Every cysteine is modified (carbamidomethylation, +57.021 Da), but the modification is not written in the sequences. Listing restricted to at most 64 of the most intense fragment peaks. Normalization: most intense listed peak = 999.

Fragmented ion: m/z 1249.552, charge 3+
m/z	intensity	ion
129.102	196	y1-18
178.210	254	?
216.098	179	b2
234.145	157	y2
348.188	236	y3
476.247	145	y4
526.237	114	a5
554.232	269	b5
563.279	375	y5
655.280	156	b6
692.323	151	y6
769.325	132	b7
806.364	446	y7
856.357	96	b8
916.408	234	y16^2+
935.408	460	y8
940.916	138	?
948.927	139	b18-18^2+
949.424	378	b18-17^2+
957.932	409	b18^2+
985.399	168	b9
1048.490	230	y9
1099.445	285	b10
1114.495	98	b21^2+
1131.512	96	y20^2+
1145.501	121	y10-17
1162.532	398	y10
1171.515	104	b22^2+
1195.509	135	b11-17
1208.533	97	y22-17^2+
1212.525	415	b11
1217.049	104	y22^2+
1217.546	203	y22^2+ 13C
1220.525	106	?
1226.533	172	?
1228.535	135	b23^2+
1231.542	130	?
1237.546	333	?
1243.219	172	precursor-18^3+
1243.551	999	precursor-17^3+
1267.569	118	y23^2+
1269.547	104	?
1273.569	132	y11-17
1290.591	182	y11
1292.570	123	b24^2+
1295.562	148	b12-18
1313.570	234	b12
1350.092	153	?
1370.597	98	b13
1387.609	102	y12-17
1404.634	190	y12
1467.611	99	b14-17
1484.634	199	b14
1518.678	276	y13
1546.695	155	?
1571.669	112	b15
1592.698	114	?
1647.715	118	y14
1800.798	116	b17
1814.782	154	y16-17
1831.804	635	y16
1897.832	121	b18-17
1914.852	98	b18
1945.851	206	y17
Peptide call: NTSNHTNSENLTGNSTKNPSENNQNLENESQNSK with an M+1 precursor (prob. 0.90)
PTMs: none
Monoisotopic mass: 3744.6444 Da
Bonds covered: 27 of 33
Neutral mass: 3745.634 Da (M+1 peak)

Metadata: The biological material was derived from Borreliella burgdorferi. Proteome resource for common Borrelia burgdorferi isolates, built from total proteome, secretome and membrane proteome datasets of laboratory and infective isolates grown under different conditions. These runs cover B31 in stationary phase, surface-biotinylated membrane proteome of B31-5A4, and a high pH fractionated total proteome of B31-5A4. The sample: run type: fraction series; strain: B31-5A4; extract: total proteome, high pH reversed-phase fractionation; fraction: fraction 9.